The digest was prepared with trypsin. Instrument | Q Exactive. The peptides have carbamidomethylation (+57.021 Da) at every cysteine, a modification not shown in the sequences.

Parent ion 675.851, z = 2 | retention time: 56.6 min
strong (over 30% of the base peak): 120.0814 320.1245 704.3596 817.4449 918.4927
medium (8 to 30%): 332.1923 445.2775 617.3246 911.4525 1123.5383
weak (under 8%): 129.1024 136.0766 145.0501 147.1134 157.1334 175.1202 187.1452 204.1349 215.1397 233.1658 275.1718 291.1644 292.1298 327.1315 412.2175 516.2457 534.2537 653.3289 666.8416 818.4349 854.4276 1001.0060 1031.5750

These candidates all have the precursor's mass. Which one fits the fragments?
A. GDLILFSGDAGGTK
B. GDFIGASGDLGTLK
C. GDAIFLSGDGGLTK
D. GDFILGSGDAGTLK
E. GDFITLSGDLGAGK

Which one? E, GDFITLSGDLGAGK. Matched fragment ions of the b and y series: 1 for A, 4 for B, 3 for C, 4 for D and 12 for E.

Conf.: firm, 99%
Peak assignments: imm F = 120.0814, y10 = 918.4927, y8 = 704.3596, b3 = 320.1245, y9 = 817.4449, y4 = 332.1923, y5 = 445.2775, y7 = 617.3246, y11 = 1031.5750, y2 = 204.1349, internal IT = 215.1397, y1 = 147.1134, y1-H2O = 129.1024, y3 = 275.1718, b5 = 534.2537, a3 = 292.1298, prec-H2O^2 = 666.8416, b5-H2O = 516.2457, internal IT-CO = 187.1452